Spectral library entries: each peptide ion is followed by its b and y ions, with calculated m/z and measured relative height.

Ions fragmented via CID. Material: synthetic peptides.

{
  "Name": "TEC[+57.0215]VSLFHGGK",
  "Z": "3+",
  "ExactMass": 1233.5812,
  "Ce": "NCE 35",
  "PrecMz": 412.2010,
  "mzs": [131.081,147.113,199.611,204.134,231.098,261.156,273.145,373.203,391.128,398.215,422.737,487.724,490.197,502.753,516.234,544.745,545.283,567.274,577.229,658.367,690.313,745.399,837.381,844.468],
  "intensities": [1,1,3,2,25,5,2,10,7,6,13,2,3,100,2,2,8,11,1,2,1,10,1,1],
  "assignment": ["y3^2","y1","y4^2","y2","b2","y3","y5^2","y7^2","b3","y4","y8^2","b8^2","b4","y9^2","b9^2","b10^2","y5","y10^2","b5","y6","b6","y7","b7","y8"]
}

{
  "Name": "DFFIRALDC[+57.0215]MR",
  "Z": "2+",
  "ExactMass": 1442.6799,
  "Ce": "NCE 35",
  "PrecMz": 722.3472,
  "mzs": [263.103,306.159,340.182,383.173,410.171,432.242,461.223,466.190,523.255,581.217,591.300,635.291,664.834,679.356,694.301,750.393,765.338,863.477,921.439,978.504,1034.523,1138.535,1181.592,1269.575],
  "intensities": [2,1,1,1,2,1,1,55,1,3,5,1,100,6,7,1,9,13,1,63,1,2,1,3],
  "assignment": ["b2","y2","b5^2","y6^2","b3","b7^2","y7^2","y3","b4","y4","y9^2","b10^2","y10^2","b5","y5","b6","y6","b7","y7","b8","y8","b9","y9","b10"]
}

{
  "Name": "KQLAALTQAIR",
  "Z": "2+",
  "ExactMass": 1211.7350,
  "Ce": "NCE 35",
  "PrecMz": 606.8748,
  "mzs": [175.119,257.161,288.203,313.205,351.219,359.240,363.729,370.245,386.737,422.256,441.282,487.299,512.319,519.819,542.827,588.346,625.403,701.430,726.451,772.468,843.505,854.509,925.547,956.589,1038.631,1084.647],
  "intensities": [2,7,4,5,1,7,1,9,1,1,17,14,13,2,10,54,9,37,5,53,79,3,4,100,13,68],
  "assignment": ["y1","b2","y2","b6^2","y6^2","y3","b7^2","b3","y7^2","y8^2","b4","y4","b5","b10^2","y10^2","y5","b6","y6","b7","y7","y8","b8","b9","y9","b10","y10"]
}

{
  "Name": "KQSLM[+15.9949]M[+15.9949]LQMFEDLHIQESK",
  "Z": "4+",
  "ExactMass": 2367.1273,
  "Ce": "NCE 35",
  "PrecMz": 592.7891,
  "mzs": [182.097,229.142,234.145,246.127,257.161,285.496,302.660,302.669,323.838,344.193,363.187,366.852,371.198,376.177,415.875,427.740,432.720,457.277,459.555,491.246,496.749,502.242,549.775,562.269,604.312,604.330,623.309,635.803,637.960,669.323,675.655,688.829,700.325,704.665,741.348,741.389,747.351,751.348,752.859,757.838,809.401,814.380,854.473,864.432,882.910,882.918,939.452,969.500,992.490,1003.481,1056.494,1098.543,1111.518,1123.531,1245.611,1376.651],
  "intensities": [1,2,5,1,3,1,5,5,1,3,1,3,3,14,4,16,21,9,13,2,39,8,15,22,8,8,42,3,9,2,7,100,4,7,6,6,4,15,39,10,11,2,1,6,4,4,1,1,3,1,1,1,1,1,1,1],
  "assignment": ["y3^2","b4^2","y2","y4^2","b2","y7^3","b5^2","y5^2","y8^3","b3","y3","y9^3","y6^2","b6^2","y10^3","y7^2","b7^2","b4","y11^3","y4","b8^2","y12^3","y9^2","b9^2","b5","y5","y10^2","b10^2","y15^3","b16^3","y16^3","y11^2","b11^2","y17^3","b18^3","y6","y18^3","b6","y12^2","b12^2","y13^2","b13^2","y7","b7","b14^2","y14^2","b15^2","y8","b8","b16^2","y17^2","y9","b18^2","b9","y10","y11"]
}

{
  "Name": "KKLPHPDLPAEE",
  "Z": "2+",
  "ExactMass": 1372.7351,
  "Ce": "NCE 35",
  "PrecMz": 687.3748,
  "mzs": [257.197,277.103,348.140,351.227,370.281,445.193,454.211,465.282,467.334,513.808,549.327,558.277,559.280,604.393,613.848,623.327,673.304,701.446,770.357,816.473,907.416,929.557,1004.468,1026.609,1097.647,1117.552,1226.689,1245.647],
  "intensities": [4,4,3,1,20,70,1,1,1,3,16,55,13,82,93,45,3,4,100,60,7,76,62,2,15,26,4,11],
  "assignment": ["b2","y2","y3","b6^2","b3","y4","y8^2","b8^2","b4","b9^2","b10^2","y5","y10^2","b5","b11^2","y11^2","y6","b6","y7","b7","y8","b8","y9","b9","b10","y10","b11","y11"]
}

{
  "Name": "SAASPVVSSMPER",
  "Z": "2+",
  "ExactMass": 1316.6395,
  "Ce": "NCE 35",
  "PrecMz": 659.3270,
  "mzs": [230.114,304.162,317.146,401.214,403.197,414.198,452.731,501.258,513.267,532.255,544.774,580.292,612.335,615.811,619.287,699.367,706.319,786.399,805.387,904.456,917.440,1001.508,1014.492,1088.541,1143.535,1159.578],
  "intensities": [4,1,16,39,1,1,1,38,9,16,24,15,22,1,19,7,47,7,22,5,20,100,1,13,2,5],
  "assignment": ["b3","y2","b4","y3","y7^2","b5","y8^2","y9^2","b6","y4","y10^2","y11^2","b7","y12^2","y5","b8","y6","b9","y7","y8","b10","y9","b11","y10","b12","y11"]
}

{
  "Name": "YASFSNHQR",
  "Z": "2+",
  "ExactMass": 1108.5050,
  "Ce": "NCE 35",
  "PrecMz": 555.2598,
  "mzs": [175.119,235.108,277.643,303.178,321.159,322.140,394.694,404.175,438.210,440.236,468.204,469.208,473.728,641.311,670.283,788.380,807.342,875.412,935.401,946.449],
  "intensities": [3,17,1,13,4,9,11,1,100,13,2,2,25,39,1,16,12,43,6,3],
  "assignment": ["y1","b2","y4^2","y2","y5^2","b3","y6^2","b7^2","y7^2","y3","b8^2","b4","y8^2","y5","b6","y6","b7","y7","b8","y8"]
}

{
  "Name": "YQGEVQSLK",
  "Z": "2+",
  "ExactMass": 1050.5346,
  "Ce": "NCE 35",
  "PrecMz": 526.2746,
  "mzs": [147.113,260.197,292.129,347.229,349.151,352.203,380.714,444.743,475.287,478.193,574.356,577.262,703.398,705.320,760.420,792.352,888.479,905.436],
  "intensities": [1,1,32,4,2,1,1,4,4,3,6,1,3,2,100,1,2,1],
  "assignment": ["y1","y2","b2","y3","b3","y6^2","y7^2","y8^2","y4","b4","y5","b5","y6","b6","y7","b7","y8","b8"]
}

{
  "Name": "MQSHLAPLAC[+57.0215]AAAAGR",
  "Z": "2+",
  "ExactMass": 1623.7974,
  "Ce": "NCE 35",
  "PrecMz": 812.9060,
  "mzs": [232.140,260.106,303.178,347.138,374.182,374.215,439.731,445.252,475.250,479.250,484.197,516.289,555.265,571.311,597.281,668.318,676.320,683.356,697.339,747.357,747.386,765.371,860.441,878.455,949.492,957.493,1028.531,1109.523,1141.615,1180.560,1251.597,1278.674,1322.634,1365.706,1393.672,1450.693],
  "intensities": [2,2,2,4,2,2,4,6,4,4,9,2,12,3,25,48,9,19,11,13,13,4,3,2,4,100,54,1,29,3,3,2,2,3,1,5],
  "assignment": ["y2","b2","y3","b3","y8^2","y4","b8^2","y5","b9^2","y10^2","b4","y6","b10^2","y12^2","b5","b6","y7","y14^2","b14^2","y8","y15^2","b7","y9","b8","b9","y10","y11","b10","y12","b11","b12","y13","b13","y14","b14","b15"]
}